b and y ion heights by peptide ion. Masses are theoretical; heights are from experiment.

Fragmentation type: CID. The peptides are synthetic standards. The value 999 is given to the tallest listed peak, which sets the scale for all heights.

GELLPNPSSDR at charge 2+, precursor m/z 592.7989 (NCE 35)
175.119  2 (y1), 187.071  19 (b2), 290.146  3 (y2), 300.155  257 (b3), 338.156  3 (y6 2+), 377.178  10 (y3)
386.683  68 (y7 2+), 413.239  322 (b4), 443.225  116 (y8 2+), 464.210  3 (y4), 499.767  90 (y9 2+), 510.292  13 (b5)
561.263  54 (y5), 564.288  7 (y10 2+), 624.335  33 (b6), 675.306  20 (y6), 721.388  1 (b7), 772.358  999 (y7)
808.420  5 (b8), 885.442  78 (y8), 895.452  3 (b9), 998.527  10 (y9), 1010.479  3 (b10)

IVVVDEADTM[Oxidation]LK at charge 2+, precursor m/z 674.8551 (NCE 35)
213.160  249 (b2), 260.197  41 (y2), 312.228  317 (b3), 407.232  91 (y3), 411.297  171 (b4), 412.197  32 (y7 2+)
469.710  12 (y8 2+), 508.280  188 (y4), 519.245  13 (y9 2+), 526.324  109 (b5), 568.779  403 (y10 2+), 618.313  38 (y11 2+)
623.307  325 (y5), 655.366  139 (b6), 694.344  327 (y6), 726.403  131 (b7), 823.387  291 (y7), 841.430  117 (b8)
938.414  999 (y8), 942.478  62 (b9), 1037.482  714 (y9), 1089.513  61 (b10), 1136.550  867 (y10), 1202.597  85 (b11)
1235.619  15 (y11)

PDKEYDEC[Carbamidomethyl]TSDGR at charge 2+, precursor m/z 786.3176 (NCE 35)
232.140  174 (y2), 341.182  152 (b3), 347.167  39 (y3), 374.661  3 (b6 2+), 434.199  103 (y4), 439.182  7 (b7 2+)
470.177  285 (y8 2+), 470.225  285 (b4), 519.198  13 (b8 2+), 535.247  87 (y5), 551.709  6 (y9 2+), 613.237  3 (b10 2+)
616.230  26 (y10 2+), 633.288  173 (b5), 670.751  21 (b11 2+), 680.278  999 (y11 2+), 695.278  309 (y6), 737.791  329 (y12 2+)
748.315  684 (b6), 824.320  934 (y7), 877.357  133 (b7), 939.347  559 (y8), 1037.388  66 (b8), 1102.411  821 (y9)
1138.436  73 (b9), 1225.468  34 (b10), 1231.453  404 (y10), 1340.495  606 (b11), 1359.548  51 (y11), 1397.516  21 (b12)
1474.575  5 (y12)

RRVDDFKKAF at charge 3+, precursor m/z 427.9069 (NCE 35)
157.108  24 (b2 2+), 166.086  315 (y1), 183.113  11 (y3 2+), 206.643  13 (b3 2+), 237.123  157 (y2), 247.160  7 (y4 2+)
264.156  999 (b4 2+), 313.210  70 (b2), 320.694  93 (y5 2+), 321.670  915 (b5 2+), 365.218  114 (y3), 378.208  51 (y6 2+)
395.204  114 (b6 2+), 412.278  217 (b3), 459.251  510 (b7 2+), 485.256  22 (y8 2+), 493.313  75 (y4), 523.299  585 (b8 2+)
527.305  85 (b4), 558.817  198 (b9 2+), 563.306  20 (y9 2+), 640.382  197 (y5), 642.332  76 (b5), 755.409  162 (y6)
789.400  6 (b6), 917.495  4 (b7)

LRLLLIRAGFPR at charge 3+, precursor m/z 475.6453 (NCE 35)
175.119  147 (y1), 192.142  13 (b3 2+), 210.124  21 (y3 2+), 270.192  94 (b2), 272.172  115 (y2), 274.153  26 (y5 2+)
305.226  29 (b5 2+), 352.204  65 (y6 2+), 383.277  62 (b3), 408.746  135 (y7 2+), 419.240  118 (y3), 439.819  274 (b7 2+)
465.288  143 (y8 2+), 476.262  4 (y4), 496.361  155 (b4), 503.848  187 (b9 2+), 521.830  454 (y9 2+), 547.299  553 (y5)
577.382  887 (b10 2+), 578.372  999 (y10 2+), 609.445  443 (b5), 625.908  317 (b11 2+), 656.422  74 (y11 2+), 703.400  12 (y6)
722.529  134 (b6), 816.484  1 (y7), 878.630  2 (b7), 929.568  1 (y8), 949.667  1 (b8), 1006.688  12 (b9)
1042.652  1 (y9)

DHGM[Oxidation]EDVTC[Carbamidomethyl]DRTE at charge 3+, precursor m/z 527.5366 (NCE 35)
203.108  3 (y3 2+), 229.079  6 (b4 2+), 249.108  55 (y2), 253.093  37 (b2), 293.600  5 (b5 2+), 310.115  7 (b3)
340.637  219 (y5 2+), 351.113  92 (b6 2+), 391.161  988 (y6 2+), 400.648  565 (b7 2+), 405.209  60 (y3), 440.695  70 (y7 2+)
451.171  999 (b8 2+), 457.150  22 (b4), 498.209  36 (y8 2+), 520.236  178 (y4), 531.187  2 (b9 2+), 562.730  7 (y9 2+)
586.193  39 (b5), 588.700  53 (b10 2+), 636.248  3 (y10 2+), 664.758  9 (y11 2+), 666.751  318 (b11 2+), 680.267  673 (y5)
701.220  210 (b6), 717.275  474 (b12 2+), 733.288  3 (y12 2+), 781.315  477 (y6), 800.288  438 (b7), 880.383  20 (y7)
901.336  76 (b8), 995.410  1 (y8)

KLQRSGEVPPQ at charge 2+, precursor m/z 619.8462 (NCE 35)
242.186  4 (b2), 244.129  153 (y2), 307.193  1 (b5 2+), 341.182  699 (y3), 370.245  5 (b3), 400.225  2 (b7 2+)
435.227  2 (y8 2+), 440.250  34 (y4), 498.285  129 (b9 2+), 499.257  7 (y9 2+), 526.346  25 (b4), 546.812  104 (b10 2+)
555.799  44 (y10 2+), 569.293  14 (y5), 613.378  12 (b5), 626.314  1 (y6), 670.399  7 (b6), 713.346  10 (y7)
799.442  88 (b7), 869.448  16 (y8), 898.510  999 (b8), 995.563  41 (b9), 997.506  33 (y9), 1092.616  21 (b10)
1110.590  39 (y10)

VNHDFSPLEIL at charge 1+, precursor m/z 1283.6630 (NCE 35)
374.229  2 (y3), 466.204  33 (b4), 584.365  48 (y5), 613.273  76 (b5), 671.397  34 (y6), 700.305  260 (b6)
797.358  4 (b7), 818.466  17 (y7), 910.442  91 (b8), 933.493  7 (y8), 1039.484  510 (b9), 1070.552  173 (y9)
1152.568  999 (b10), 1184.595  10 (y10)

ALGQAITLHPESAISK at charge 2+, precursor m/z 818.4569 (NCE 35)
234.145  19 (y2), 242.150  8 (b3), 347.229  36 (y3), 370.208  58 (b4), 418.266  38 (y4), 434.730  2 (y8 2+)
441.246  126 (b5), 453.264  22 (b9 2+), 491.272  11 (y9 2+), 505.298  100 (y5), 554.330  96 (b6), 566.311  37 (b11 2+)
598.338  41 (y11 2+), 633.856  87 (y12 2+), 634.341  101 (y6), 645.346  22 (b13 2+), 655.377  102 (b7), 697.886  60 (y13 2+)
726.396  405 (y14 2+), 731.393  999 (y7), 745.404  60 (b15 2+), 768.461  231 (b8), 868.452  766 (y8), 905.520  576 (b9)
981.536  266 (y9), 1002.573  13 (b10), 1082.584  816 (y10), 1131.616  75 (b11), 1195.668  302 (y11), 1218.648  35 (b12)
1266.705  171 (y12), 1289.685  62 (b13), 1394.764  27 (y13), 1402.769  172 (b14), 1451.785  22 (y14), 1489.801  64 (b15)

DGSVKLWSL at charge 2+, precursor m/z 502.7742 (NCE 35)
173.056  108 (b2), 219.134  524 (y2), 244.129  6 (b5 2+), 260.088  173 (b3), 359.156  189 (b4), 373.234  9 (y6 2+)
393.711  17 (b7 2+), 405.213  191 (y3), 416.750  97 (y7 2+), 437.227  140 (b8 2+), 445.261  48 (y8 2+), 487.251  77 (b5)
518.297  85 (y4), 600.335  214 (b6), 646.392  769 (y5), 745.461  410 (y6), 786.414  999 (b7), 832.493  97 (y7)
873.446  682 (b8), 889.514  1 (y8)

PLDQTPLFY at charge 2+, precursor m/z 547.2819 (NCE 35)
182.081  512 (y1), 211.144  21 (b2), 326.171  42 (b3), 329.150  191 (y2), 442.234  269 (y3), 454.230  666 (b4)
539.286  823 (y4), 555.277  130 (b5), 640.334  41 (y5), 652.330  13 (b6), 765.414  273 (b7), 768.393  33 (y6)
883.420  8 (y7), 912.483  999 (b8), 996.504  1 (y8)

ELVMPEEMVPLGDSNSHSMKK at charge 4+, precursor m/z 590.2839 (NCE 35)
210.785  1 (y5 3+), 239.795  2 (y6 3+), 243.134  6 (b2), 247.144  3 (y4 2+), 275.208  2 (y2), 277.810  2 (y7 3+)
342.202  12 (b3), 345.163  1 (y9 3+), 359.189  5 (y6 2+), 364.170  1 (y10 3+), 406.248  6 (y3), 416.211  4 (y7 2+)
434.215  294 (y12 3+), 467.238  21 (y13 3+), 473.243  14 (b4), 493.280  7 (y4), 510.918  12 (y14 3+), 517.240  16 (y9 2+)
545.751  44 (y10 2+), 553.932  18 (y15 3+), 602.293  11 (y11 2+), 629.298  999 (y17 3+), 630.339  24 (y5), 650.819  799 (y12 2+)
672.978  219 (y18 3+), 699.338  32 (b6), 700.354  42 (y13 2+), 706.001  80 (y19 3+), 717.371  26 (y6), 738.008  14 (b20 3+)
765.874  21 (y14 2+), 828.381  32 (b7), 830.395  30 (y15 2+), 918.446  7 (y8), 933.424  2 (b17 2+), 943.443  8 (y17 2+)
959.421  81 (b8), 976.940  1 (b18 2+), 1008.963  1 (y18 2+), 1033.473  2 (y9), 1042.460  5 (b19 2+), 1058.490  33 (b9)
1058.497  33 (y19 2+), 1090.495  1 (y10), 1106.508  1 (b20 2+), 1203.579  1 (y11)